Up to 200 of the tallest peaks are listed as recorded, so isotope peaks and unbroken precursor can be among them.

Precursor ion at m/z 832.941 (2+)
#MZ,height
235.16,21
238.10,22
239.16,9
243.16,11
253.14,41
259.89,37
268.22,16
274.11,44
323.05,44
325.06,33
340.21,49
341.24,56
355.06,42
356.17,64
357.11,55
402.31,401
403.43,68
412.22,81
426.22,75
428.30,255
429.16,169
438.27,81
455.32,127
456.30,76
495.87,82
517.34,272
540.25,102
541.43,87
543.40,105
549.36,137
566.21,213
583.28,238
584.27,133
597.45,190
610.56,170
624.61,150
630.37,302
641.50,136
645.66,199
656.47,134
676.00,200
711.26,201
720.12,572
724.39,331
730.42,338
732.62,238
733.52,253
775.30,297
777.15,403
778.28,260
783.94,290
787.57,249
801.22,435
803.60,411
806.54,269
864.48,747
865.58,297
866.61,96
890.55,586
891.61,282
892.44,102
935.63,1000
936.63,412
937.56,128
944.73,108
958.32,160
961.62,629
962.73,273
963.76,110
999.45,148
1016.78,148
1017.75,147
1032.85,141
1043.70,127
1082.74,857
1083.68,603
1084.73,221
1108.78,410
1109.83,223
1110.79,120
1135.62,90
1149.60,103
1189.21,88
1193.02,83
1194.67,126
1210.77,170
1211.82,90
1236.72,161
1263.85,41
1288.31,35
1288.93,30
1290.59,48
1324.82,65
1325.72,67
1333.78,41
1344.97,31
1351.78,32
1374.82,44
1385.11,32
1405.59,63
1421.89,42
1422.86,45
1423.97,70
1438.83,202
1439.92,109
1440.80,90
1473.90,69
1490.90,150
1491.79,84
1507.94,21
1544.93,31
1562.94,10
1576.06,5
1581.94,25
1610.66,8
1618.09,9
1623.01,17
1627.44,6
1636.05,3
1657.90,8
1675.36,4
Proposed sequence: [+26.0157]-SLNNQFASFIDKVR (prob. 0.85)
Cleavages seen: 11 of 13 | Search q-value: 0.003 | Taxon: Homo sapiens | Measured neutral mass: 1663.867 Da
Marked peaks:
274.11 → y2+
402.31 → y3+
517.34 → y4+
630.37 → y5+
864.48 → y7+
935.63 → y8+
1082.74 → y9+
1210.77 → y10+
1324.82 → y11+
1438.83 → y12+
720.12 → y12++
341.24 → b3+
455.32 → b4+
583.28 → b5+
730.42 → b6+
1490.90 → b13+
1421.89 → y12-NH3+
438.27 → b4-NH3+
566.21 → b5-NH3+
1374.82 → b12-NH3+
1473.90 → b13-NH3+
403.43 → y3+ isotope
865.58 → y7+ isotope
936.63 → y8+ isotope
1083.68 → y9+ isotope
1211.82 → y10+ isotope
1325.72 → y11+ isotope
1422.86 → y12-NH3+ isotope
1439.92 → y12+ isotope
1491.79 → b13+ isotope

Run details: The sample derives from Arabidopsis thaliana. The peptides result from digestion with trypsin. Acquired on LTQ Orbitrap Velos. Fragments were measured at unit resolution, so match them within 0.5 m/z.